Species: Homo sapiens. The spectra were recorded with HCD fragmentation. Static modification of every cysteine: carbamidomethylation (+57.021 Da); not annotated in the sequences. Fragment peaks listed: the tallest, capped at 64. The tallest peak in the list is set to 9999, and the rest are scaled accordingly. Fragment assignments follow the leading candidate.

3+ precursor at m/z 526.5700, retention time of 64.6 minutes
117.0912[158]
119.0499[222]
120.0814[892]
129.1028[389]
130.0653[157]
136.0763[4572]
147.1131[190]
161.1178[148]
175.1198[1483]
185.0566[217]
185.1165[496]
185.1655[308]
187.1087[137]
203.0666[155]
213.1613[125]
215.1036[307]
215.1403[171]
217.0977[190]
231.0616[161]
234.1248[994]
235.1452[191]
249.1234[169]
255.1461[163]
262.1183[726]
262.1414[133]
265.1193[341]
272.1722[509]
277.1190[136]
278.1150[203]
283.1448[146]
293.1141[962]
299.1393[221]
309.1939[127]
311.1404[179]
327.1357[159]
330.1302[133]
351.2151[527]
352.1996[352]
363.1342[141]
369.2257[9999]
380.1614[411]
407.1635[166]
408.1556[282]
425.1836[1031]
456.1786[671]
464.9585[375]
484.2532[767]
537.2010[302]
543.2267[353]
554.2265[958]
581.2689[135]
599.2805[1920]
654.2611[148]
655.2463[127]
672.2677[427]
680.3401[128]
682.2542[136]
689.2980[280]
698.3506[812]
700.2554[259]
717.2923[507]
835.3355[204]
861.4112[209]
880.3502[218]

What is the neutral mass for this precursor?
1576.688 Da, i.e. (m/z − 1.00728) × 3.

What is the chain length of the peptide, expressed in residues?
12 residues in total.

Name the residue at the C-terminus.
Arginine [R].

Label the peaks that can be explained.
175.12: y1 +R, 272.17: y2 +P, 369.23: y3 +P, 185.12: y3++, 484.25: y4 +D, 599.28: y5 +D, 698.35: y6 +V, 861.41: y7 +Y, 262.12: b2 +NF, 425.18: b3 +Y, 554.23: b4 +E, 717.29: b5 +Y, 880.35: b6 +Y, 255.15: y2-NH3, 351.22: y3-H2O, 352.20: y3-NH3, 581.27: y5-H2O, 680.34: y6-H2O, 408.16: b3-NH3, 537.20: b4-NH3, 234.12: a2, 689.30: a5, 187.11: internal VD-CO, 203.07: internal DD-CO, 215.10: internal VD, 231.06: internal DD, 265.12: internal YE-CO, 283.14: internal FY-CO, 293.11: internal YE, 299.14: internal YY-CO, 311.14: internal FY, 327.14: internal YY, 330.13: internal VDD, 456.18: internal YEY, 120.08: imm(F), 136.08: imm(Y)

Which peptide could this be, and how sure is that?
NFYEYYVDDPPR (99%)

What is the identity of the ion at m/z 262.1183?
What appears at m/z 262.1183 is b2, namely the first 2 residues (NF), charge 1+.

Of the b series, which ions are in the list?
b2, b3, b4, b5 and b6.